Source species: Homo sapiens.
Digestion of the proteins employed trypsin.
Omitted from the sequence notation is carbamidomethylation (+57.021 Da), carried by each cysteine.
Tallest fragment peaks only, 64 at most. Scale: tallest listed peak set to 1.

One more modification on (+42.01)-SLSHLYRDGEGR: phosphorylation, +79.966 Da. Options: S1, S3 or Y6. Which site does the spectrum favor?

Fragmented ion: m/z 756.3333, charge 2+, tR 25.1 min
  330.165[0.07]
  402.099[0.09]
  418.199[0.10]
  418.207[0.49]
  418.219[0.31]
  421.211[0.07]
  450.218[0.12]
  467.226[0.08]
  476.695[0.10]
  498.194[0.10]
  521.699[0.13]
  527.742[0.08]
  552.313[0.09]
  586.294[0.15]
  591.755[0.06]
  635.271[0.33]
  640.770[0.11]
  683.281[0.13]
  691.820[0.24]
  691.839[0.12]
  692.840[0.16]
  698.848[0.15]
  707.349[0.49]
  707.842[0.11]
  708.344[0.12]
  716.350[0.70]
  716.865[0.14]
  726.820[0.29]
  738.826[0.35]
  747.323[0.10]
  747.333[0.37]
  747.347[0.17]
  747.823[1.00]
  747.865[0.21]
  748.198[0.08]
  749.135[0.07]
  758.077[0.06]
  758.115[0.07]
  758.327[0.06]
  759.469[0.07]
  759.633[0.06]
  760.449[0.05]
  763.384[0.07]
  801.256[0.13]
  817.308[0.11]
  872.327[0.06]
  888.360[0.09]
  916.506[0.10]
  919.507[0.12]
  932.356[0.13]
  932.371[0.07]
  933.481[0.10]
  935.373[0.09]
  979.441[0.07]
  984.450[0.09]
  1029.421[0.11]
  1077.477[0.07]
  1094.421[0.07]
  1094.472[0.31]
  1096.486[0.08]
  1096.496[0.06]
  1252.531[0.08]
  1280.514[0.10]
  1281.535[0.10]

Y6 fits b3 at 330.165, b4 at 467.226 and y7 at 932.356; the alternative, S3, fails to. It is Y6, and not S1, that fits y10++ at 635.271, y11++ at 691.820 and y7 at 932.356. Result: site Y6, (+42.01)-SLSHLY(+79.97)RDGEGR.

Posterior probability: 99%
Peaks accounted for: 418.207: y4 | 932.356: y7 +Y(+79.97)RD | 591.755: y9++ +HL | 635.271: y10++ +S | 691.820: y11++ +L | 330.165: b3 +(+42.01)-SLS | 467.226: b4 +H | 979.441: b7 +LY(+79.97)R | 1094.472: b8 +D | 1280.514: b10 +GE | 640.770: b10++ | 1252.531: y10-NH3 | 707.349: p-H3PO4++ | 747.333: p-H2O++ | 747.823: p-NH3++